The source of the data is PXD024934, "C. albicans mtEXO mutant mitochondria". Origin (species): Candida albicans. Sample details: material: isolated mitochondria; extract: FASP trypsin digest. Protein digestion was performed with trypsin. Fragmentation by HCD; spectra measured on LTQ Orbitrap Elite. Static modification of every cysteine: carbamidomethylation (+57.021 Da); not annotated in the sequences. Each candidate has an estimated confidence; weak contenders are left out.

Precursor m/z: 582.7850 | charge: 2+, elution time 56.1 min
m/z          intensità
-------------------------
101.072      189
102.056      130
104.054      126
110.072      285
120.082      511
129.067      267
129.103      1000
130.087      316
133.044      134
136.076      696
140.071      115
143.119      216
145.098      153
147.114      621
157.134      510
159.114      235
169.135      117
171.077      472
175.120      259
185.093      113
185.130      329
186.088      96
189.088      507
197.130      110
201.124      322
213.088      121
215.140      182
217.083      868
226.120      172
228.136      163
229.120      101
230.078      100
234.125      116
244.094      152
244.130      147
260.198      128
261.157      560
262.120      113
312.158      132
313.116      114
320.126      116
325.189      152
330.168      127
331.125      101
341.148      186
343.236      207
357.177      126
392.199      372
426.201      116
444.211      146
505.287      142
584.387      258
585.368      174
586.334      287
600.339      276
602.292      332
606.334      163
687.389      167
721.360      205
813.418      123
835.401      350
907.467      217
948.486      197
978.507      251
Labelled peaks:
ion	m/z
immonium M	104.054
y1-H2O	129.103
y1-NH3	130.087
y1	147.114
a2	189.088
b2	217.083
y2-NH3	244.130
y2	261.157
b3-H2O	312.158
internal NDT-H2O	313.116
b3	330.168
internal NDT	331.125
y3	392.199
b4-H2O	426.201
b4	444.211
y4	505.287
y5	606.334
y6	721.360
y7	835.401
y8	948.486
Ranked matches:
1. TDLNDTLMNK (99%)
Modifications: none | Calculated mass: 1163.5492 Da | Error: +5.3 ppm | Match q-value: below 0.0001 | Observed mass: 1163.555 Da | Order not shown by the fragments: T1-D2